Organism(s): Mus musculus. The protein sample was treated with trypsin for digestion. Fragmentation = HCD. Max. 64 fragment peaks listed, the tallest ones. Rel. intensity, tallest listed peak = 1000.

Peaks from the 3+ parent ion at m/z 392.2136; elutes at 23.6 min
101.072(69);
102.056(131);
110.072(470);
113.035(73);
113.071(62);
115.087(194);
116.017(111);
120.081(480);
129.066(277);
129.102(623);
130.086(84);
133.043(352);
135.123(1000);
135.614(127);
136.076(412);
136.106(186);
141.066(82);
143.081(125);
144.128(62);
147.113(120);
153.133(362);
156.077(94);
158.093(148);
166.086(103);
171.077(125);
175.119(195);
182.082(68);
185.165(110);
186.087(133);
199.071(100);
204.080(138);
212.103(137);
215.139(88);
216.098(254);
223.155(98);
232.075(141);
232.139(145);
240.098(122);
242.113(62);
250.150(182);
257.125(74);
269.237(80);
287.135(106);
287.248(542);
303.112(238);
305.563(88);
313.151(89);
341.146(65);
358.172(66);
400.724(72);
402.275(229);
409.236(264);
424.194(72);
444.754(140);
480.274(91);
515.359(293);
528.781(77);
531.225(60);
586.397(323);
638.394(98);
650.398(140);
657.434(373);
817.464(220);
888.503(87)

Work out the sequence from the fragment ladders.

The precursor has m/z 392.2136 and charge 3+, which gives a neutral mass of 1173.619 Da.

The y series goes from the C-terminus, and its starting value is water plus a proton (19.018):
y1 175.119: +156.101 = R
y3 402.275: +227.156 = maybe A + R, or K + V; order not shown
y5 586.397: +184.122 = maybe A + L/I; order not shown
y6 657.434: +71.037 = A
y7 817.464: +160.030 = C(+57.02)
Difference between MH+ and the last y ion: 357.16 = unidentified residues

Reading from the N-terminal end, the b series starts at a proton (1.007):
b2 257.125: +256.118 = a gap consistent with Q + Q
b3 358.172: +101.047 = T

Together the steps give {256.118}TC[+57.0215]A{184.122}{227.156}R, with each open stretch written as its mass.

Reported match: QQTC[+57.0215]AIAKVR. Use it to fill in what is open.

256.118 Da is QQ, whose residues add up to 256.117.
184.122 Da is IA, whose residues add up to 184.121.
227.156 Da is KV, whose residues add up to 227.163.
Total: 1173.629 Da calculated, 1173.619 Da from the precursor.

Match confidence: 0.90
Peaks accounted for: 657.434 (y6); 133.043 (immonium C(cam)); 586.397 (y5); 409.236 (y7^2+); 402.275 (y3); 817.464 (y7); 175.119 (y1); 158.093 (y1-NH3); 240.098 (b2-NH3); 257.125 (b2); 400.724 (y7-NH3^2+); 101.072 (a1); 358.172 (b3); 341.146 (b3-NH3)